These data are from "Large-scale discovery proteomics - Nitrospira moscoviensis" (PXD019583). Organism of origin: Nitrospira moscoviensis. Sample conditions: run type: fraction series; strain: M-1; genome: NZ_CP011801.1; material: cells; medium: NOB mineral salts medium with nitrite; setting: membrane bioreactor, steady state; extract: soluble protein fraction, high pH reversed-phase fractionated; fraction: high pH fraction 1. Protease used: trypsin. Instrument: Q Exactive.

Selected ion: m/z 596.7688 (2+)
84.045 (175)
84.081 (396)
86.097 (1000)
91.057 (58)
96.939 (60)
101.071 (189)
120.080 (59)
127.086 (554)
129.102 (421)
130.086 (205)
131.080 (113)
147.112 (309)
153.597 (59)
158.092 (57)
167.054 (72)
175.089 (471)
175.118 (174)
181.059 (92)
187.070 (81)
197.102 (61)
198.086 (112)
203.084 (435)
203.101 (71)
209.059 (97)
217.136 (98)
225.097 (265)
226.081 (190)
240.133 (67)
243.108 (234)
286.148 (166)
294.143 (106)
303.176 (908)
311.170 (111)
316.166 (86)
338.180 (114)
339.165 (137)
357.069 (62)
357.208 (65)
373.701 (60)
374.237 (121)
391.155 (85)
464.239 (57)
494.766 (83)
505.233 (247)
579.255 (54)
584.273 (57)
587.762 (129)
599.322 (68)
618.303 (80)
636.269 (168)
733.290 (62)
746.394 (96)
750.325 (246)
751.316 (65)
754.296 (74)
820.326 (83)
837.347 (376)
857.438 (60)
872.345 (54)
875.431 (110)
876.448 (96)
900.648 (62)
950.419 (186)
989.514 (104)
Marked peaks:
- 84.045: Imm-Q-NH3
- 86.097: Imm-L/I
- 101.071: a1
- 158.092: y1-NH3
- 175.118: y1
- 225.097: b2-H2O
- 226.081: b2-NH3
- 243.108: b2
- 286.148: y2-NH3
- 303.176: y2
- 338.180: b3-H2O
- 339.165: b3-NH3
- 505.233: y4
- 587.762: parent-H2O^2+
- 636.269: y5
- 733.290: y6-NH3
- 750.325: y6
- 820.326: y7-NH3
- 837.347: y7
- 872.345: b8-H2O
- 950.419: y8
Matches:
1) QNLSNMSDQR [99%]
PTMs: none
Monoisotopic mass: 1191.5302 Da
Precursor error: -6.0 ppm
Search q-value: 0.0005
Protein: Uncharacterized protein (NITMOv2_3924, A0A0K2GHH2)
Residues: 76-85
Precursor neutral mass: 1191.523 Da
Order not shown by the fragments: Q1-N2, S7-D8